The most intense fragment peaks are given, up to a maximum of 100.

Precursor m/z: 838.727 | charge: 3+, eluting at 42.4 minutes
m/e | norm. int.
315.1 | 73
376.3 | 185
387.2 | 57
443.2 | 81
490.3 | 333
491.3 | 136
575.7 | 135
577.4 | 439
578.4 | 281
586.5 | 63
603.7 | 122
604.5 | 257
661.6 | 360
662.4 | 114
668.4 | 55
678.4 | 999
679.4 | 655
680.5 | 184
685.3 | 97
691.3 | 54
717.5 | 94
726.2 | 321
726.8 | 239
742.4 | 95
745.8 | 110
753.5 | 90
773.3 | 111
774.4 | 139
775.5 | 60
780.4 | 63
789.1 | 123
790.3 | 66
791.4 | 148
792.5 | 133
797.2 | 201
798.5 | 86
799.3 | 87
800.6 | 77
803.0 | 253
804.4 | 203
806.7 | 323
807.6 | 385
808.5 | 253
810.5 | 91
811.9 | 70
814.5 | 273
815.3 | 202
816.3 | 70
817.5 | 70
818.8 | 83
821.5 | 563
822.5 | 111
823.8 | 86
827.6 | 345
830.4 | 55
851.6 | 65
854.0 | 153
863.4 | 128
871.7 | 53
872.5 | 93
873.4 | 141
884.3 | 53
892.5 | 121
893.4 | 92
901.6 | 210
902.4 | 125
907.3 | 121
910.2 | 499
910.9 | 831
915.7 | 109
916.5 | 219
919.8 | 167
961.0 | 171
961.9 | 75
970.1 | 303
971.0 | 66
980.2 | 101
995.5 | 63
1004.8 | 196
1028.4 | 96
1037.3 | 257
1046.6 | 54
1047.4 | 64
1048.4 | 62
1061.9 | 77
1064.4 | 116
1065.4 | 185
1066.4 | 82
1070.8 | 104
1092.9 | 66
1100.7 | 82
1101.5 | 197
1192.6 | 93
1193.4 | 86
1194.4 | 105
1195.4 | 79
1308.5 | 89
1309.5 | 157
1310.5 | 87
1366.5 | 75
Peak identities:
376.3,y1+
490.3,y2+
577.4,y3+
678.4,y4+
791.4,y5+
892.5,y6+
661.6,y10++
726.2,y11++
807.6,y12++
915.7,y14++
1100.7,y17++
315.1,b3+
443.2,b4+
685.3,b6+
814.5,b7+
901.6,b8+
1064.4,b9+
1308.5,b11+
811.9,b14++
668.4,b6-NH3+
884.3,b8-NH3+
1046.6,b9-H2O+
1047.4,b9-NH3+
803.0,b14-H2O++
910.2,b16-H2O++
873.4,a8+
491.3,y2+ isotope
Candidate peptides: {"NSIQNQESYEDGPC[Carbamidomethyl]TITSNK[TMT6plex]": "99%"}
Calculated monoisotopic mass: 2513.1543 Da
Matched intensity: 34%
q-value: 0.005

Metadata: Organism of origin: Homo sapiens. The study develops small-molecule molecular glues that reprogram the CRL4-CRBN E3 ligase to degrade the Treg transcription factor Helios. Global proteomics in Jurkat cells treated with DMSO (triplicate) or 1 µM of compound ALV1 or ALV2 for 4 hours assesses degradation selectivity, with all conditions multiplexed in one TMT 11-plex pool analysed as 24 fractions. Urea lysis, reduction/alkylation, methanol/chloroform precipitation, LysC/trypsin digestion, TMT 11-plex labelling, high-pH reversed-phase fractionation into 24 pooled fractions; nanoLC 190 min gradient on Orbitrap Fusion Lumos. Conditions of this sample: run type: fraction series; strain: Jurkat; material: cells; health: T-cell acute lymphoblastic leukemia cell line; time: 4 hours; tmt channels: vehicle (DMSO) x3, ALV1 1 µM, ALV2 1 µM; fraction: 2. The enzyme used for digestion was trypsin. MS/MS on Orbitrap Fusion Lumos, fragmentation by CID. MS2 resolution: low (0.5 m/z tolerance).